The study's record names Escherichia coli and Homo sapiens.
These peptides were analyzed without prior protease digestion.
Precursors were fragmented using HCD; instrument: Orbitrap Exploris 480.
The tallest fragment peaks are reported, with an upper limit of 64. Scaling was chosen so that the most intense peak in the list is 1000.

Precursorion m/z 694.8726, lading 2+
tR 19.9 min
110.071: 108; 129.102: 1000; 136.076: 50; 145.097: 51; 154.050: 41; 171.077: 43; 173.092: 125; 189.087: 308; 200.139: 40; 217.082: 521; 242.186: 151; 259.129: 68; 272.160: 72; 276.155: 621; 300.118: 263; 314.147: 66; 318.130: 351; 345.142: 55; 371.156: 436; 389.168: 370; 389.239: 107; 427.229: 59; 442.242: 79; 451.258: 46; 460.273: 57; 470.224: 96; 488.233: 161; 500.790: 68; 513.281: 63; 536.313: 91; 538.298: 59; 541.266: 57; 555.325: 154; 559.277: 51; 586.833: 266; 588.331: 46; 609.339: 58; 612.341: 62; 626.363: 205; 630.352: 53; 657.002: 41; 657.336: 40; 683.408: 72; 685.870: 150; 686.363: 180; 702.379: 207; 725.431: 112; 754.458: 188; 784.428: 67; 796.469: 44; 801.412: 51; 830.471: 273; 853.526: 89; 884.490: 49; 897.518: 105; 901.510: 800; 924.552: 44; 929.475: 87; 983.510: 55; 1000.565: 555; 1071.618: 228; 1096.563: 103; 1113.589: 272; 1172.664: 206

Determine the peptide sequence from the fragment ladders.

Precursor at m/z 694.8726 and 2+, hence neutral mass 1387.731 Da.

The y ions, taken from the C-terminus, build up from water plus a proton (19.018):
y2 276.155: +257.137 = a gap that may be E + K, or R + T (this step gives no order)
y3 389.239: +113.084 = L/I
y4 460.273: +71.034 = A
y5 588.331: +128.058 = Q
y6 702.379: +114.048 = N
y7 830.471: +128.092 = K
y8 901.510: +71.039 = A
y9 1000.565: +99.055 = V
y10 1071.618: +71.053 = A
y11 1172.664: +101.046 = T
From the last y ion up to MH+: 216.07 = a gap that may be C + L/I, or D + T, or E + S (this step gives no order)

From the N-terminus, the b series, with one proton (1.007) as its origin:
b2 217.082: +216.075 = a gap that may be C + L/I, or D + T, or E + S (this step gives no order)
b3 318.130: +101.048 = T
b4 389.168: +71.038 = A
b5 488.233: +99.065 = V
b6 559.277: +71.044 = A
b8 801.412: +242.135 = a gap that may be E + L/I, or K + N (this step gives no order)
b9 929.475: +128.063 = Q
b11 1113.589: +184.114 = a gap that may be A + L/I (this step gives no order)
MH+ less water exceeds the last b ion by 257.14, corresponding to a gap that may be E + K, or R + T (this step gives no order)

From these steps alone: [216.075]TAVAKNQAL[257.137]. I and L are not distinguished.

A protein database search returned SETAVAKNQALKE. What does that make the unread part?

216.075 = SE (calculated 216.075)
257.137 = KE (calculated 257.138)
Peptide mass: 1387.731 Da (calculated).

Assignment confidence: 99%
Fragment annotation: y2 +KE = 276.16; y3 +L = 389.24; y4 +A = 460.27; y5 +Q = 588.33; y6 +N = 702.38; y7 +K = 830.47; y8 +A = 901.51; y8 2+ = 451.26; y9 +V = 1000.57; y9 2+ = 500.79; y10 +A = 1071.62; y10 2+ = 536.31; y11 +T = 1172.66; y11 2+ = 586.83; b2 +SE = 217.08; b3 +T = 318.13; b4 +A = 389.17; b5 +V = 488.23; b6 +A = 559.28; b8 +KN = 801.41; b9 +Q = 929.48; b11 +AL = 1113.59; y2-NH3 = 259.13; y8-NH3 = 884.49; b3-H2O = 300.12; b4-H2O = 371.16; b5-H2O = 470.22; b6-H2O = 541.27; b11-NH3 = 1096.56; b12-H2O 2+ = 612.34; a2 = 189.09; prec-H2O 2+ = 685.87; prec-NH3 2+ = 686.36; TA-CO internal = 145.10; TA internal = 173.09; AK internal = 200.14; LK internal = 242.19; TAV internal = 272.16; NQA internal = 314.15; NQAL internal = 427.23; AKNQ internal = 442.24